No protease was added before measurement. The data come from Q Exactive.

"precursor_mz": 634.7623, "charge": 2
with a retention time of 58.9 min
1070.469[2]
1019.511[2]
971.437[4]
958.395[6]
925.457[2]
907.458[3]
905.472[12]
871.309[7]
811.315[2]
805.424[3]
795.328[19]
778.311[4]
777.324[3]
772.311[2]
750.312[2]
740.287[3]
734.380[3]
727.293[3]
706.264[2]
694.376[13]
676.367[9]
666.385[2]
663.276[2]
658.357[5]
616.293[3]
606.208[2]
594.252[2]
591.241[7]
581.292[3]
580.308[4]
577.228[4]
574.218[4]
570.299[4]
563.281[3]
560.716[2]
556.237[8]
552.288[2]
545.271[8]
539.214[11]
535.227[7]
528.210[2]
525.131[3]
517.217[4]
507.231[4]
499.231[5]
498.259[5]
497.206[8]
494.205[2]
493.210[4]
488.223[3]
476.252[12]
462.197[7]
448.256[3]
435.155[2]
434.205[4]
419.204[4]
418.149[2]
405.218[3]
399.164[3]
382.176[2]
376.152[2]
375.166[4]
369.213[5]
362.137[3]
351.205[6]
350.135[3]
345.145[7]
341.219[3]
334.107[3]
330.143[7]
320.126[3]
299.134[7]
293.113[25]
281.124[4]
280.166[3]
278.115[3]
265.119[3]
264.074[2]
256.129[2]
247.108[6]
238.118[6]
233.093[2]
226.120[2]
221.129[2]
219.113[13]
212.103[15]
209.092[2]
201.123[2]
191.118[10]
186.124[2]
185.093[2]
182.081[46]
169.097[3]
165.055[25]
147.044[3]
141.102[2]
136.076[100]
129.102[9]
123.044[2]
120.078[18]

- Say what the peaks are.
  182.081 is y1 | 772.311 is y6 | 219.113 is b2 | 382.176 is b3 | 497.206 is b4 | 594.252 is b5 | 795.328 is b7 | 958.395 is b8 | 293.113 is y2-H2O | 663.276 is b6-H2O | 777.324 is b7-H2O | 778.311 is b7-NH3 | 191.118 is a2 | 281.124 is int. PSN-H2O | 299.134 is int. PSN | 350.135 is int. AYD | 376.152 is int. YDP | 462.197 is int. PSNY | 591.241 is int. PSNYE | 136.076 is imm. Y

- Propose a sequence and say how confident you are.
  1) FAYDPSNYEY	confident

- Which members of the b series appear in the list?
  b2, b3, b4, b5, b7 and b8.